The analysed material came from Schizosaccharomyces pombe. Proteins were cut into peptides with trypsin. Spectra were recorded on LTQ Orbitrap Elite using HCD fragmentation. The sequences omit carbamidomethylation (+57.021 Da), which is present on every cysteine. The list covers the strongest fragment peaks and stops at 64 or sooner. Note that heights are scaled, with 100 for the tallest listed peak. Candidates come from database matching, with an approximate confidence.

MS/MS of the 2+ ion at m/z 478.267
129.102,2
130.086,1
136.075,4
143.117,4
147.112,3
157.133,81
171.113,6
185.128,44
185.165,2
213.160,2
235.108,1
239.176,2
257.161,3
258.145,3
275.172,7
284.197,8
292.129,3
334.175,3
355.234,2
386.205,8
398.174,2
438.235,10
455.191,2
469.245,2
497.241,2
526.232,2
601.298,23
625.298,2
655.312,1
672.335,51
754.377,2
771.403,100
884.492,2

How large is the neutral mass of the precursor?
954.519 Da, found by subtracting 1.00728 from the m/z and multiplying the difference by 2.

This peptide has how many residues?
It contains 8 residues.

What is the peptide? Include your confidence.
AIVAYYQK
Est. probability: 99%
Not ruled out: none

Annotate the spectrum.
147.112 y1 | 275.172 y2 | 438.235 y3 | 601.298 y4 | 672.335 y5 | 771.403 y6 | 386.205 y6^2 | 884.492 y7 | 185.128 b2 | 284.197 b3 | 355.234 b4 | 129.102 y1-H2O | 130.086 y1-NH3 | 257.161 y2-H2O | 258.145 y2-NH3 | 655.312 y5-NH3 | 754.377 y6-NH3 | 157.133 a2 | 143.117 internal VA-CO | 171.113 internal VA | 185.165 internal IV-CO | 213.160 internal IV | 235.108 internal AY | 292.129 internal YQ | 334.175 internal VAY | 398.174 internal AYY | 455.191 internal YYQ | 497.241 internal VAYY | 526.232 internal AYYQ | 136.075 imm Y

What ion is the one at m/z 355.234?
The annotation at m/z 355.234 is b4, which stands for the first 4 residues (AIVA), charge 1+.

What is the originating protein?
Small ribosomal subunit protein uS9A (rps1601, P0CT64), residues 85 to 92.